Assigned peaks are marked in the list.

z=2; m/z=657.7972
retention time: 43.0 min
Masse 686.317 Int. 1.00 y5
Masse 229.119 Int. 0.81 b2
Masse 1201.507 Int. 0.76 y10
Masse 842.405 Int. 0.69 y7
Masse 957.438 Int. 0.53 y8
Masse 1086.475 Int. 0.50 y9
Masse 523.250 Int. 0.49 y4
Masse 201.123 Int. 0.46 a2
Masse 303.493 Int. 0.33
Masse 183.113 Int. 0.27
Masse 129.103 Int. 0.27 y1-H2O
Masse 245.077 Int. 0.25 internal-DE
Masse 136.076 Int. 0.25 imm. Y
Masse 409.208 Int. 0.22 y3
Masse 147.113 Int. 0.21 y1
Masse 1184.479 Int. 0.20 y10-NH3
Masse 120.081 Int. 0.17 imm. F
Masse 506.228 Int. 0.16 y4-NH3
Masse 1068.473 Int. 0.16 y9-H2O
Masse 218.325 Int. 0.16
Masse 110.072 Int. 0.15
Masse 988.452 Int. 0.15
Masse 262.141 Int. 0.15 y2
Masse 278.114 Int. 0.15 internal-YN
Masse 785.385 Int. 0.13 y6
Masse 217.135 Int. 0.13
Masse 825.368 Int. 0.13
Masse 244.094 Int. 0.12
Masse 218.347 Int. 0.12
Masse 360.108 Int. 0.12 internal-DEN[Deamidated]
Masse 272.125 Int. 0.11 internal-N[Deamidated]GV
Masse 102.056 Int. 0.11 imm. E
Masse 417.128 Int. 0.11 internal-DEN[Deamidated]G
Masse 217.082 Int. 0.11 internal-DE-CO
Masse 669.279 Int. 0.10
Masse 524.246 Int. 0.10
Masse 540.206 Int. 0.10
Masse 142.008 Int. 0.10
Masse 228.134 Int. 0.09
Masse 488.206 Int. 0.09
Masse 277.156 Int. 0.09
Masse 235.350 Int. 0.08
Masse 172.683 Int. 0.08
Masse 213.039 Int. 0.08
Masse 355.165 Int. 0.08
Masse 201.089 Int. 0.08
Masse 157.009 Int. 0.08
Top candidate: IDEN[Deamidated]GVYNFDK (very strong, 99%)
Theoretical neutral mass: 1313.5776 Da
Bond coverage: 10 of 10
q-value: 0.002
Neutral mass: 1313.580 Da

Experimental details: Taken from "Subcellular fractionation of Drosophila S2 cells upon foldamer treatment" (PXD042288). Sample source (organism): Drosophila melanogaster. Cells were separated with a subcellular protein fractionation kit with an adapted MNase step, then digested by iST with SP3. Peptides were run on nanoLC C18 with a 50-min gradient and DDA on a Q Exactive HF or Orbitrap Exploris 480. Sample conditions: material: cultured cells; medium: Schneider's Drosophila medium; time: 48 h. Proteolysis: trypsin. Spectra were recorded on Q Exactive HF using HCD fragmentation.